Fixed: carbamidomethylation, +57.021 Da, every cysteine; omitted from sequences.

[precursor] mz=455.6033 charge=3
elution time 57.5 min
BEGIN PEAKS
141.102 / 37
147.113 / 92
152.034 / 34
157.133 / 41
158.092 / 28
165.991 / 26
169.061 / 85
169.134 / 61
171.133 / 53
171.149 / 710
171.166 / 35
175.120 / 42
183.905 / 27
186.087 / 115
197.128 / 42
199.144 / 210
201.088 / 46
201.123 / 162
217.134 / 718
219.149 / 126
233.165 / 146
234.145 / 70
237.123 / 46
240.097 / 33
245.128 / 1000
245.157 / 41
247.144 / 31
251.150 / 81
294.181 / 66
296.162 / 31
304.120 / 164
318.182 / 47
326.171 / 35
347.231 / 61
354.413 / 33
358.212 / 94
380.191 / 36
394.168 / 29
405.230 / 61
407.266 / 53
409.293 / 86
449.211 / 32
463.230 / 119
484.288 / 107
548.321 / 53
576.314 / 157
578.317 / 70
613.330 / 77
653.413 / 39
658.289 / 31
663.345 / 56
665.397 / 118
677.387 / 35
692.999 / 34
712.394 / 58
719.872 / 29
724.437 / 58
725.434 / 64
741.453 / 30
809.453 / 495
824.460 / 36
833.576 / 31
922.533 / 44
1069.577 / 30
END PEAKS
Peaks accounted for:
147.113 y1 +K
234.145 y2 +S
347.231 y3 +I
484.288 y4 +H
613.330 y5 +E
712.394 y6 +V
809.453 y7 +P
405.230 y7++
922.533 y8 +I
199.144 b2 +VV
171.149 a2
326.171 internal PVE
358.212 internal PFI
380.191 internal EHI
463.230 internal PVEH
576.314 internal PVEHI
663.345 internal PVEHIS
Rank 1: VVPFIPVEHISK
Reliability: 99%
Lower-ranked matches: none
Modified residues: none | Monoisotopic mass: 1363.7864 Da | Explained intensity: 37% | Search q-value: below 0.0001 | Protein: GDNF family receptor alpha-1 (GFRA1, A0A3Q1N8H3) | Location: 134-145 | Species: Bos taurus

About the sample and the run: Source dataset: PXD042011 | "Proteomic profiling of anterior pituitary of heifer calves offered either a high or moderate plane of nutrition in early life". Sample: Bos taurus. The sample: material: anterior pituitary; time: 21 weeks of age. Protease for the digest: trypsin. Instrument used: Q Exactive HF. Fragmentation used: HCD.